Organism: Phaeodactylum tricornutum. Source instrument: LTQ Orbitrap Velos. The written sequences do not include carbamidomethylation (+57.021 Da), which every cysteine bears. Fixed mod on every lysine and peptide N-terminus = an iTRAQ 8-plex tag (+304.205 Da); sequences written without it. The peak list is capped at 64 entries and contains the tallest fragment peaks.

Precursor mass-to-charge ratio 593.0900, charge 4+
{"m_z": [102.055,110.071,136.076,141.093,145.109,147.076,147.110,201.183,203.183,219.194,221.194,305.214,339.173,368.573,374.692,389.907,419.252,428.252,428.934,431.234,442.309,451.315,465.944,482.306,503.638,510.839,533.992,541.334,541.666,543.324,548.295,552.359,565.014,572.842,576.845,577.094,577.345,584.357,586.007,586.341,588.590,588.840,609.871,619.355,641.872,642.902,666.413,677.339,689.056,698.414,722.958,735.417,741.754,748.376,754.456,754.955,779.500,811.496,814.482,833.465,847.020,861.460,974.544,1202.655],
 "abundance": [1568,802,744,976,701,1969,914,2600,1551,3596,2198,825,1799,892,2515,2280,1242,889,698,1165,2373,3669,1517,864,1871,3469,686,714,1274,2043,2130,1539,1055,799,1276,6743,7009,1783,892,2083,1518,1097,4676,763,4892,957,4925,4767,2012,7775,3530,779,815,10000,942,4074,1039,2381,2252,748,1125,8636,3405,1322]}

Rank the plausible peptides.
NEEALLLDM[Oxidation]HKK
How sure: near certain
Runners-up: none

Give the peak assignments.
y1 at 451.32; y2++ at 442.31; y3++ at 510.84; y4++ at 584.36; y4+++ at 389.91; y5++ at 641.87; y5+++ at 428.25; y6++ at 698.41; y6+++ at 465.94; y7++ at 754.96; y7+++ at 503.64; y8++ at 811.50; y8+++ at 541.33; y9++ at 847.02; y9+++ at 565.01; b1 at 419.25; b2 at 548.30; b3 at 677.34; b4 at 748.38; b5 at 861.46; b6 at 974.54; b8 at 1202.66; y4-CH4SO++ at 552.36; y5-CH4SO++ at 609.87; y6-CH4SO++ at 666.41; y7-CH4SO++ at 722.96; y8-CH4SO++ at 779.50; a5 at 833.47; precursor-CH4SO++++ at 577.09; precursor-H2O++++ at 588.59; precursor-NH3++++ at 588.84; E immonium at 102.06; H immonium at 110.07; intact tag at 305.21; y8+++ isotope at 541.67; precursor-CH4SO++++ isotope at 577.35

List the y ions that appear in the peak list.
y1, y2, y3, y4, y5, y6, y7, y8 and y9.

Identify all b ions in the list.
b1, b2, b3, b4, b5, b6 and b8.

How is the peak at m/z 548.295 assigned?
m/z 548.295 corresponds to b2, i.e. the first 2 residues (NE), charge 1+.

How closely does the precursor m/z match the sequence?
The calculated value is m/z 593.0961, and the resulting error is -10.3 ppm.